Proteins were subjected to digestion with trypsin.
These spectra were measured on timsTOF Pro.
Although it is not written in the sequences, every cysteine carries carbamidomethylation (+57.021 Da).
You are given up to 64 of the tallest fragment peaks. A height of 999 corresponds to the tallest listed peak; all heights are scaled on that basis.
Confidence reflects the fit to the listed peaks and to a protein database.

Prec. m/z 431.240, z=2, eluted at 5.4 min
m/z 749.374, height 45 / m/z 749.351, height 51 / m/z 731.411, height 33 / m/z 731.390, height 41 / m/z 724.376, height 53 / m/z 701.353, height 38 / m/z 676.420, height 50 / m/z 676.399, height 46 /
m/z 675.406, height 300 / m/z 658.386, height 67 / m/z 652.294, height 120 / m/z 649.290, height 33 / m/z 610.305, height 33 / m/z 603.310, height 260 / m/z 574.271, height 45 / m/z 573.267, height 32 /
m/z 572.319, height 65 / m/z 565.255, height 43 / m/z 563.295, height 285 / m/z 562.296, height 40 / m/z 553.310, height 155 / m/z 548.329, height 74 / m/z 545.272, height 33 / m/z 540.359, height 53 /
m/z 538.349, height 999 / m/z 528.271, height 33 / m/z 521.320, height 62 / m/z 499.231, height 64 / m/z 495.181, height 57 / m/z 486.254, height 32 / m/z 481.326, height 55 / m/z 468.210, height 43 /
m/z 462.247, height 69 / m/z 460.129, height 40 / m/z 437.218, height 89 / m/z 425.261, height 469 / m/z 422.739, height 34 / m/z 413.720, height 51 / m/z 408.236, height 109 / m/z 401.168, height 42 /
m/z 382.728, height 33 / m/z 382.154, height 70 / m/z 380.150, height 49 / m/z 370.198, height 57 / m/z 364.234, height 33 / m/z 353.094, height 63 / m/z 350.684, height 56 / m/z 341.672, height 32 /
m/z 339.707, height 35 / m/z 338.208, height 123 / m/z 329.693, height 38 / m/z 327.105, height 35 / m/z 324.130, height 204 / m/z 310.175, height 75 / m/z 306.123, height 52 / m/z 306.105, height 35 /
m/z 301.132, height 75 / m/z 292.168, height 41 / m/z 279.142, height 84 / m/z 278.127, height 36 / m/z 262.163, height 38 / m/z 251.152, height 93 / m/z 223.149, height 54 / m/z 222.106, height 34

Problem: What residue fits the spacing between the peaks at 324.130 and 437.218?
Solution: The distance between the peaks is 113.088, which fits the residue mass of leucine or isoleucine (L/I), 113.084.

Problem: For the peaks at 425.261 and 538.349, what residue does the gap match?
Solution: Here the gap is 113.088, a match for leucine or isoleucine (L/I) with its residue mass of 113.084.

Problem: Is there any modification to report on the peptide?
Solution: None to report.

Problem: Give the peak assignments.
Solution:
- y4, 538.349
- y3, 425.261
- y5, 675.406
- b3, 324.130
- y5^2, 338.208
- y3-NH3, 408.236
- internal HL, 251.152
- b4, 437.218
- y5-NH3, 658.386
- y4-NH3, 521.320
- b3-H2O, 306.123
- b5, 574.271
- y5-NH3^2, 329.693
- internal LHI, 364.234

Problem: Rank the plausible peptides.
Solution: DAHLHIR, 0.95

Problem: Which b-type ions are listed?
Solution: b3, b4 and b5.

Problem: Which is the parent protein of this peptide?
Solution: Transport and Golgi organization protein 1 (EDS130_LOCUS3609, A0A813R6N3, Adineta ricciae), residues 1066 to 1072 (not unique: other genes encoding it, 25).

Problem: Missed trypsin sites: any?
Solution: No missed cleavages.